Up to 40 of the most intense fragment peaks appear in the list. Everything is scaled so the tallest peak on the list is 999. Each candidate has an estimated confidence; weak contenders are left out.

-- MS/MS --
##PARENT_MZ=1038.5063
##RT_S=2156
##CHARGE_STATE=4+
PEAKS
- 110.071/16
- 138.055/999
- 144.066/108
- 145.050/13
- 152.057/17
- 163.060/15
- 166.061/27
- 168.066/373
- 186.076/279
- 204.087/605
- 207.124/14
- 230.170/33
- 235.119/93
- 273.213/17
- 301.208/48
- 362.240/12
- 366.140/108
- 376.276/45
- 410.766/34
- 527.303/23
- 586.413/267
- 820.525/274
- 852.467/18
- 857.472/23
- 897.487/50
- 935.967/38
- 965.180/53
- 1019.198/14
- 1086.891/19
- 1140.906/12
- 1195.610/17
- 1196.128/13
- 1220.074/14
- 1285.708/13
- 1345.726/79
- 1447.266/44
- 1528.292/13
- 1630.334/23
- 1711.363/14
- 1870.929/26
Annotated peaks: 376.276 (y1+); 586.413 (y3+); 362.240 (y4++); 820.525 (y5+); 410.766 (y5++); 301.208 (b1+); 527.303 (b3+); 852.467 (b6+); 273.213 (a1+); 138.055 (ox HexNAc fragment); 144.066 (ox HexNAc fragment); 168.066 (ox HexNAc-2H2O); 186.076 (ox HexNAc-H2O); 204.087 (ox HexNAc); 366.140 (ox HexHexNAc); 897.487 (Y1+++); 965.180 (Y2+++); 1019.198 (Y3+++); 1345.726 (Y1++); 1447.266 (Y2++); 1528.292 (Y3++); 207.124 (PH-CO internal); 235.119 (PH internal); 110.071 (imm. H); 230.170 (cleaved tag)
Proposed sequence: (tmt)-APEPVEIRENSTDPHPIK(tmt) with an N-glycan of about 1664 Da, composition not settled
Probability correct: 0.90
Other contenders: -
Neutral mass: 4149.996 Da

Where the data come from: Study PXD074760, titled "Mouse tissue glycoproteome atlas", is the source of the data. The biological material was derived from Mus musculus. Recorded for this sample: strain: C57BL/6N; material: small intestine; extract: glycopeptide enriched (ZIC-HILIC); sex: 5 male and 5 female mice plus pooled reference in one TMT set. Proteins were proteolysed with trypsin. Fragmentation: HCD; instrument: Orbitrap Exploris 240.